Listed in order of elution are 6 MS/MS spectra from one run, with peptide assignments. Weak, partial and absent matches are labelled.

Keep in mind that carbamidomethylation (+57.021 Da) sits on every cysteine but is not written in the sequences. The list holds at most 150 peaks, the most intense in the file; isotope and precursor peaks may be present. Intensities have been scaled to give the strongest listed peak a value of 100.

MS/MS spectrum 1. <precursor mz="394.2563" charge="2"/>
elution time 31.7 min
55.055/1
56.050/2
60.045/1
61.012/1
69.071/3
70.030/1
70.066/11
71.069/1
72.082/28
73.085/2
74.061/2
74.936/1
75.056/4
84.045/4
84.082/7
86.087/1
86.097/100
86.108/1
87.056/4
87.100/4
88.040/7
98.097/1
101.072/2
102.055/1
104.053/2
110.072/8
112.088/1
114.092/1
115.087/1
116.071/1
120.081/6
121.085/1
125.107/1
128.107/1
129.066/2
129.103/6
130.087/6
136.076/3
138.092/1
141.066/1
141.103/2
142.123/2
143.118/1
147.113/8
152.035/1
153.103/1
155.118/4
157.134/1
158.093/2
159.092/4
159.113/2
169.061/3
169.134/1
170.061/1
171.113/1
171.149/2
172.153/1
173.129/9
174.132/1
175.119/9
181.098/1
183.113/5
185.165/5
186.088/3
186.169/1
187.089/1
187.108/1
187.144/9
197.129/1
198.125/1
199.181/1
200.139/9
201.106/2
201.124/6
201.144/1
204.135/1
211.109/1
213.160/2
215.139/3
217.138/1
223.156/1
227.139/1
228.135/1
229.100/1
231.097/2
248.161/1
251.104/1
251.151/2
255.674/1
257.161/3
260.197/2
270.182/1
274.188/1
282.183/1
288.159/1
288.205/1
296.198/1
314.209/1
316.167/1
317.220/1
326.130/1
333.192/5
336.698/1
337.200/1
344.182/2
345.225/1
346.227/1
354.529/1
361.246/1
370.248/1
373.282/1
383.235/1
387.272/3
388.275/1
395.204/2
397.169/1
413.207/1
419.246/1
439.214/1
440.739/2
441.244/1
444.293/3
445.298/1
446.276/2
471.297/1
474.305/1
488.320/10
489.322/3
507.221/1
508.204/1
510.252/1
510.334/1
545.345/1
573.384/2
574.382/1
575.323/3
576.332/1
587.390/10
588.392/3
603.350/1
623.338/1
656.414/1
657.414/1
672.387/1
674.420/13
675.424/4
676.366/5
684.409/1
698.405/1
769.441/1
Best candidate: LSVTLVR - 0.95
Bonds covered: 6 of 6 | Measured neutral mass: 786.498 Da | Residues whose order the peaks leave open: none
Annotated peaks:
175.119,y1
274.188,y2
387.272,y3
488.320,y4
587.390,y5
674.420,y6
201.124,b2
158.093,y1-NH3
257.161,y2-NH3
370.248,y3-NH3
471.297,y4-NH3
656.414,y6-H2O
183.113,b2-H2O
282.183,b3-H2O
173.129,a2
159.113,internal-SV-CO
185.165,internal-LV-CO
187.108,internal-SV
187.144,internal-TL-CO
197.129,internal-TL-H2O
213.160,internal-LV
215.139,internal-TL
296.198,internal-VTL-H2O
314.209,internal-VTL
60.045,Imm-S
72.082,Imm-V
74.061,Imm-T
86.097,Imm-L/I
112.088,Imm-R-NH3
73.085,Imm-V 13C
87.100,Imm-L/I 13C
174.132,a2 13C
186.169,internal-LV-CO 13C
388.275,y3 13C
489.322,y4 13C
588.392,y5 13C
657.414,y6-H2O 13C
675.424,y6 13C

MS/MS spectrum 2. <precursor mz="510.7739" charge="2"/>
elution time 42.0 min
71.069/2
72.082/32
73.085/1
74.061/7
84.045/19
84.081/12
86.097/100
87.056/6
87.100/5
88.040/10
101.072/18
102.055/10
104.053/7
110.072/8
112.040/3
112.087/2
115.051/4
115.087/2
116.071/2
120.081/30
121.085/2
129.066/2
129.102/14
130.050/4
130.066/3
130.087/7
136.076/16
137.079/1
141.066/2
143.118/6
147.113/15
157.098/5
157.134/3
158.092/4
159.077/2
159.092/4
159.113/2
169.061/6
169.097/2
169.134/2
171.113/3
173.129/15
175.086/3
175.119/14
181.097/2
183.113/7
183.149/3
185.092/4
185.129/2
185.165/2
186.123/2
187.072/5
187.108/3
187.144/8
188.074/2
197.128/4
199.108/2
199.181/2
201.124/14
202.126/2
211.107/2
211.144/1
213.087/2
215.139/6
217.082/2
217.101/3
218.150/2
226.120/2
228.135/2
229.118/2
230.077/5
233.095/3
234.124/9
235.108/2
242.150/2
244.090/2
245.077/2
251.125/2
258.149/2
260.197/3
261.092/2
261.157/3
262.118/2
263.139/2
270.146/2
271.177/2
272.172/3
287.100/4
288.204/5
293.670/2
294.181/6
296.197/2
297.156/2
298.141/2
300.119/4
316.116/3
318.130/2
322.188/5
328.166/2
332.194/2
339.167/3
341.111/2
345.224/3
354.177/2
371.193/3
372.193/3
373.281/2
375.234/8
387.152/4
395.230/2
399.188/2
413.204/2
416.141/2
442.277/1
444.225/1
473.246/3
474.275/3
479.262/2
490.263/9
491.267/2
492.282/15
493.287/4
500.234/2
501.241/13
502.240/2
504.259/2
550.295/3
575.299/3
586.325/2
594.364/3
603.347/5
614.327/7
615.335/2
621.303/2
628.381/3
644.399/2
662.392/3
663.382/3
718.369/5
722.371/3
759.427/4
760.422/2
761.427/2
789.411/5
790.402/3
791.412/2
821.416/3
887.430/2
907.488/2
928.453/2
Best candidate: NFDEAALLK - 0.25
Measured neutral mass: 1019.533 Da
Annotated peaks:
147.113,y1
260.197,y2
373.281,y3
644.399,y6
759.427,y7
262.118,b2
129.102,y1-H2O
130.087,y1-NH3
87.056,a1
234.124,a2
316.116,internal-DEA
387.152,internal-DEAA
84.045,Imm-E-H2O
84.081,Imm-K-NH3
86.097,Imm-L/I
88.040,Imm-D
102.055,Imm-E
120.081,Imm-F
87.100,Imm-L/I 13C
121.085,Imm-F 13C
Another precursor seems to contribute: TRNELQADIDSLR, 3+, precursor 510.94. Ions: y1 175.119, y2 288.204, y3 375.234, y4 490.263, b4 501.241, y5 603.347, b5 614.327, y6 718.369, y7 789.411, b8 928.453

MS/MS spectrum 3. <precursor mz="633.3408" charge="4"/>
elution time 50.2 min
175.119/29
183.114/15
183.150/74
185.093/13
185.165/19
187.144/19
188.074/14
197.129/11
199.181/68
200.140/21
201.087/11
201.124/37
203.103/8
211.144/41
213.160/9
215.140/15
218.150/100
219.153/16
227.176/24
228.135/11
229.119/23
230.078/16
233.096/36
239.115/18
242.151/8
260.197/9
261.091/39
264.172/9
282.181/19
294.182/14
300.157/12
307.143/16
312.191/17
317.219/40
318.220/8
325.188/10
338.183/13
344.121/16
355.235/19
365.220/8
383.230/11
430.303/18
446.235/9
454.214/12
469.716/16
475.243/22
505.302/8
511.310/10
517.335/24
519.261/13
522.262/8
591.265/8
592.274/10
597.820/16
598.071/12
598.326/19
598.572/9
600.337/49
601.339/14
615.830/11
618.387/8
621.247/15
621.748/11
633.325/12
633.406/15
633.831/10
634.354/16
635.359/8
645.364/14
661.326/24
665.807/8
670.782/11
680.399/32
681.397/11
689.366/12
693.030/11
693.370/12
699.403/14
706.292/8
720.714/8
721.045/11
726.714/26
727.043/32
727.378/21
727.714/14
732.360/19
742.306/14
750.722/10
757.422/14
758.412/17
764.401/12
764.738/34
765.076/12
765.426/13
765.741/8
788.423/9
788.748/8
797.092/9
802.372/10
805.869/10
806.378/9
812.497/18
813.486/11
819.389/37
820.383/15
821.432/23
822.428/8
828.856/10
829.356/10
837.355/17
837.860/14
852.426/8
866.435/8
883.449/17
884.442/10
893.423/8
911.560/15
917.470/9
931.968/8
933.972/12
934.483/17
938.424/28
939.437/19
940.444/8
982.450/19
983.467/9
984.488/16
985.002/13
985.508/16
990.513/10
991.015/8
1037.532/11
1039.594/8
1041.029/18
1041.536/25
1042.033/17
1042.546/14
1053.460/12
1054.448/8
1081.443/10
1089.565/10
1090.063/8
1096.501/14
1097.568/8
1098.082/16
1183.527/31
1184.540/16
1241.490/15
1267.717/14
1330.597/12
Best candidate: no peptide assigned
Measured neutral mass: 2529.334 Da

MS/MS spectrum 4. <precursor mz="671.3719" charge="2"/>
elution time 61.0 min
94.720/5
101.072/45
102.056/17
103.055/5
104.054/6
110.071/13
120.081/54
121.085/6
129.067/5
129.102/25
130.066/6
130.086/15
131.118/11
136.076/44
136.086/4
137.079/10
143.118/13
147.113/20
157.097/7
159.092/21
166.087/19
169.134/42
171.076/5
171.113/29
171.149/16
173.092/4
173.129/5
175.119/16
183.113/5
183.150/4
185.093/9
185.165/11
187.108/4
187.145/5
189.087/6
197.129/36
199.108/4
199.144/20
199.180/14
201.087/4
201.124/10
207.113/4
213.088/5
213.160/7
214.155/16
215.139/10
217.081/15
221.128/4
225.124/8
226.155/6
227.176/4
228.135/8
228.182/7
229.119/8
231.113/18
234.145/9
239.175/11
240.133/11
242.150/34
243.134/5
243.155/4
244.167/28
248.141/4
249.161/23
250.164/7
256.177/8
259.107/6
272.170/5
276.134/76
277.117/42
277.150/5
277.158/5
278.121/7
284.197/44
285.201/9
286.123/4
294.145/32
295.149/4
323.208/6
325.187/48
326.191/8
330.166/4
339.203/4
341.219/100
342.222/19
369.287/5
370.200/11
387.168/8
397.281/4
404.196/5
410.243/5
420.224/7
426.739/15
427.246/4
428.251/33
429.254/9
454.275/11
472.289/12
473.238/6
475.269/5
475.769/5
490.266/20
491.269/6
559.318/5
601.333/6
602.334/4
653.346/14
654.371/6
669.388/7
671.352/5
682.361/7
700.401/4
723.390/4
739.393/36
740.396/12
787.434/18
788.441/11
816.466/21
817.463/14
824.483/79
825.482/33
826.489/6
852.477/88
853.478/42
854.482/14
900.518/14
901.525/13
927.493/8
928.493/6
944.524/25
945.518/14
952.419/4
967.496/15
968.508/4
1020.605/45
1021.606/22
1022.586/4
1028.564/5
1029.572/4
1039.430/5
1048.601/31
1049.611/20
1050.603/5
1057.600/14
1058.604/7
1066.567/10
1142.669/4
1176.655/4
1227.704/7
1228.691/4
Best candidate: none found
Measured neutral mass: 1340.729 Da
A peptide near this m/z would explain some peaks: IGLIQFQISPPK, 2+, precursor 670.90. Ions: y1 147.113, b2 171.113, y2 244.167, b3 284.197, y3 341.219, b4 397.281, y4 428.251, y6 669.388, y7 816.466, y8 944.524, y9 1057.600, y11 1227.704

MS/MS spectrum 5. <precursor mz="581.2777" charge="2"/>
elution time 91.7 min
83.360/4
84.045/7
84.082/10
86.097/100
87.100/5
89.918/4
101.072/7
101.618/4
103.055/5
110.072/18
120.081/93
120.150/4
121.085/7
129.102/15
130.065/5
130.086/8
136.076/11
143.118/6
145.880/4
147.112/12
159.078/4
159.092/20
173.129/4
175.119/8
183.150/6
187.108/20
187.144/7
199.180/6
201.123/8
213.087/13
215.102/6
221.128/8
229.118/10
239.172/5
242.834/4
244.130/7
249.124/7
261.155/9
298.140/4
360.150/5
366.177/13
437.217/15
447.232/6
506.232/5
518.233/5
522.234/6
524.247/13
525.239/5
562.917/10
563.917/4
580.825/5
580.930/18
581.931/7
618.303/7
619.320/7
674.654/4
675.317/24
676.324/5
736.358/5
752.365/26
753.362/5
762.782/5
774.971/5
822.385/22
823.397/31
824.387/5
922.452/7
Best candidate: none found
Measured neutral mass: 1160.541 Da
A peptide near this m/z would explain some peaks: DLHASLDAVFGGNWNK, 3+, precursor 581.95. Ions: y1 147.112, b2 229.118, y2 261.155, b3 366.177, b4 437.217, y3 447.232, b5 524.247, y5 618.303, y6 675.317, y7 822.385, b8 823.397

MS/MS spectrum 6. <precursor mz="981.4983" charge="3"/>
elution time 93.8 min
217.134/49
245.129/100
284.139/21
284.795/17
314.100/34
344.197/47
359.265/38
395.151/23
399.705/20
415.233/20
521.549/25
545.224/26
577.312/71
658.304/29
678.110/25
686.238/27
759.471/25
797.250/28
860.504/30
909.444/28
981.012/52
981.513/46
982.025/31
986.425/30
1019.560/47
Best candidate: none found
Measured neutral mass: 2941.473 Da

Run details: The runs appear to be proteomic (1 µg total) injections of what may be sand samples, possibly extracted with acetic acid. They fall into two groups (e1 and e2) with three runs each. Peptides were produced with trypsin as the protease. Precursors were fragmented using HCD.